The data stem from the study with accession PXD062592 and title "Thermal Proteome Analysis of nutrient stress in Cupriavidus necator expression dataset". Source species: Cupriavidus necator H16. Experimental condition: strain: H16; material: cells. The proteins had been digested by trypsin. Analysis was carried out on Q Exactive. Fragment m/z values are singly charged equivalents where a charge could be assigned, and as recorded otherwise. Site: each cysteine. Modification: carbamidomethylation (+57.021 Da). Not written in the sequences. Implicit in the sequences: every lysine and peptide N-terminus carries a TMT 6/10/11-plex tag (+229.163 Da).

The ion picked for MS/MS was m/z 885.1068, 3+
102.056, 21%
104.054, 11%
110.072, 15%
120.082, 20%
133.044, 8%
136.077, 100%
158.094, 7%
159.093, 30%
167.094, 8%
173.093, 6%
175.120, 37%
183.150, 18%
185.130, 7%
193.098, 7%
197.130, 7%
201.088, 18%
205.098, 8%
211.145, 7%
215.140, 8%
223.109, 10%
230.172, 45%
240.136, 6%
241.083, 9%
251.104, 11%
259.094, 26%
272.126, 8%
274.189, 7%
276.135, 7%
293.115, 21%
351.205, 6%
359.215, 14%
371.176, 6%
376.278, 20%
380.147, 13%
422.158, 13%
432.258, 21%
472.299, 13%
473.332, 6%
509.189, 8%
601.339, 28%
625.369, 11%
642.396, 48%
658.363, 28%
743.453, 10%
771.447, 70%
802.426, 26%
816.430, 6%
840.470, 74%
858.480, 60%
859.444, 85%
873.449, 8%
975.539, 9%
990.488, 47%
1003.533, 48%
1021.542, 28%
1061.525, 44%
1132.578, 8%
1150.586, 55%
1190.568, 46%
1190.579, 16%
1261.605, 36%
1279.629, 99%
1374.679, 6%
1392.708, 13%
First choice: EIEGLSYEEIAEAMGCPIGTVR
ID confidence: almost certain, 99%
Modifications: only the fixed ones
Elemental formula: C111[13C]4H186N27[15N]O39S2
Precursor mass error: +0.3 ppm
Matched intensity: 88%
Bond coverage: 19 of 21
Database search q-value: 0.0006
Protein match: RNA polymerase sigma factor (rpoE1, Q0K8M5)
Protein positions: 152-173
Protein's organism: Cupriavidus necator
Precursor neutral mass: 2652.299 Da
Fragment ions: 175.120: y1; 274.189: y2; 432.258: y4; 642.396: y6; 802.426: y7; 859.444: y8; 990.488: y9; 1061.525: y10; 1190.568: y11; 1261.605: y12; 1374.679: y13; 359.215: b1; 472.299: b2; 601.339: b3; 658.363: b4; 771.447: b5; 858.480: b6; 1021.542: b7; 1150.586: b8; 1279.629: b9; 1392.708: b10; 158.094: y1-NH3; 625.369: y6-NH3; 840.470: b6-H2O; 1003.533: b7-H2O; 1132.578: b8-H2O; 743.453: a5; 173.093: int AE-CO; 183.150: int PI-CO; 185.130: int IA; 201.088: int AE; 211.145: int PI; 223.109: int SY-CO; 241.083: int EE-H2O; 251.104: int SY; 259.094: int EE; 272.126: int AEA; 293.115: int YE; 371.176: int CPI; 380.147: int SYE; 422.158: int YEE; 509.189: int SYEE; 102.056: immonium E; 104.054: immonium M; 133.044: immonium C(cam); 136.077: immonium Y; 230.172: cleaved tag